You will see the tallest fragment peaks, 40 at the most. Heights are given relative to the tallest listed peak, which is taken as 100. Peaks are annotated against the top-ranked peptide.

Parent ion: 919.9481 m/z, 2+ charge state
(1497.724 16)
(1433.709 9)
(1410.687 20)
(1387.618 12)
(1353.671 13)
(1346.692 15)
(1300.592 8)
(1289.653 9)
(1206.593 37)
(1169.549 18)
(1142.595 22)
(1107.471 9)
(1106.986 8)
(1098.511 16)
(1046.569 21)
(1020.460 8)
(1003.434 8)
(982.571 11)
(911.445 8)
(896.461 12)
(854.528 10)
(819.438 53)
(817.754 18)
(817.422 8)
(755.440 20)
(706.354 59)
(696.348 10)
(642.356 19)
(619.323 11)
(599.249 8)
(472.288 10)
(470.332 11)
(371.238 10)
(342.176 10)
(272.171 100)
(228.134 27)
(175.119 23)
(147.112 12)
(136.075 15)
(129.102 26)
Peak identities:
175.119 y1 +R
272.171 y2 +P
371.238 y3 +V
472.288 y4 +T
619.323 y5 +M(ox)
706.354 y6 +S
819.438 y7 +I
1046.569 y9 +QV
1206.593 y10 +C(cam)
1353.671 y11 +F
1410.687 y12 +G
1497.724 y13 +S
228.134 b2 +LN
342.176 b3 +N
1020.460 b9
642.356 y6-CH4SO
755.440 y7-CH4SO
982.571 y9-CH4SO
1142.595 y10-CH4SO
1346.692 y12-CH4SO
1433.709 y13-CH4SO
1003.434 b9-NH3
Candidate: LNNSGFC(cam)QVISM(ox)TVPR
How sure: very high, 99%
Theoretical neutral mass: 1837.8815 Da; Precursor error: +0.1 ppm; Intensity explained: 71%; From protein: Coronin (100121211, A0A7M7QSN5); Species: Nasonia vitripennis; Stretches of unproven order: L1-N2, Q8-V9

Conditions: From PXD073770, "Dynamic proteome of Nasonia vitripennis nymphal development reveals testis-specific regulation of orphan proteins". The origin of the sample is Nasonia vitripennis. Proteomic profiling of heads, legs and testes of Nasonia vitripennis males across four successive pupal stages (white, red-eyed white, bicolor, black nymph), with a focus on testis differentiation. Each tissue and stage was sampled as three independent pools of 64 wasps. Digestion was done with trypsin. Run on Q Exactive HF.